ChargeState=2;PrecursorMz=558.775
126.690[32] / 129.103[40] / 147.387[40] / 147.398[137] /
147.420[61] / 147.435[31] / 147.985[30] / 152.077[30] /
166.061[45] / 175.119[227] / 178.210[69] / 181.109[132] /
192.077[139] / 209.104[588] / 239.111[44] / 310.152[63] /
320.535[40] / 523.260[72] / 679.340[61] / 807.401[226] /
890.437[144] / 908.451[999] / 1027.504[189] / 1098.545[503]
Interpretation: AHTQEFIDR
Probability correct: 0.99
Elemental formula: C48H73N15O16; Cleavages seen: 5 of 8; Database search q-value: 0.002; Order taken from the database: E5-D8
Peak labels: y1 (175.119), y5 (679.340), y6 (807.401), y7 (908.451), y8²⁺ (523.260), b2 (209.104), b3 (310.152), y7-H2O (890.437), y8-H2O (1027.504), a2 (181.109)

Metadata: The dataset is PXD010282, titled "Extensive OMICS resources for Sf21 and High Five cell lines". Species listed for the study: Spodoptera frugiperda and Trichoplusia ni. The sample: strain: High Five; material: cells; extract: tryptic peptides, high pH reversed-phase prefractionated; method: MaxQuant Andromeda peak list, HCD FTMS. The proteins were cleaved with trypsin. Peaks come from MaxQuant's processed lists, in which most multiply charged fragments are given as 1+.